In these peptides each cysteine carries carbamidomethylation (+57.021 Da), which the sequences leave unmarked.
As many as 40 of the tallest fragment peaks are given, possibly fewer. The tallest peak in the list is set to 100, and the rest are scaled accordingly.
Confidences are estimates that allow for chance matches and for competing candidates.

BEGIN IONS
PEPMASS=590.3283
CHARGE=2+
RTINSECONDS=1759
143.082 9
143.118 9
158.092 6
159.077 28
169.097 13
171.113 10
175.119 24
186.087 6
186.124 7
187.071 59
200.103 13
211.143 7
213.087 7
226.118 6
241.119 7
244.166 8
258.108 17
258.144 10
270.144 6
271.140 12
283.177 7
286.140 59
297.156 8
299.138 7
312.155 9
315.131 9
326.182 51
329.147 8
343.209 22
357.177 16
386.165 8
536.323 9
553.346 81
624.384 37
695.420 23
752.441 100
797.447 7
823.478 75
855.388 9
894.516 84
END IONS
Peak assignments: 175.119 -> y1 +R; 343.209 -> y3 +PA; 553.346 -> y5 +PL; 624.384 -> y6 +A; 695.420 -> y7 +A; 752.441 -> y8 +G; 823.478 -> y9 +A; 894.516 -> y10 +A; 187.071 -> b2 +DA; 286.140 -> b3 +V; 357.177 -> b4 +A; 158.092 -> y1-NH3; 326.182 -> y3-NH3; 536.323 -> y5-NH3; 159.077 -> a2; 258.144 -> a3; 143.082 -> internal-AA; 143.118 -> internal-AV-CO; 169.097 -> internal-AP; 171.113 -> internal-AV; 200.103 -> internal-AAG; 211.143 -> internal-PL; 271.140 -> internal-AAGA; 297.156 -> internal-GAAP
Peptide: DAVAAGAAPLPAR (prob. 99%)
Mods: none; Chemical formula: C51H86N16O16; Error: +1.1 ppm; Intensity explained: 86%; Bonds covered: 9 of 12; Measured neutral mass: 1178.642 Da; Order not fixed by the main ion series: D1-A2, P9-L10, P11-A12

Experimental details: Organism of origin: Madurella mycetomatis. Recorded for this sample: strain: MM55; material: mycelia; treatment: iron limitation; time: 7 days; medium: iron-deplete yeast nitrogen base with glucose and glutamine, pH 6.5; extract: SDS lysate, FASP tryptic digest. Protein cleavage by trypsin. How were the spectra acquired? On Q Exactive, using HCD.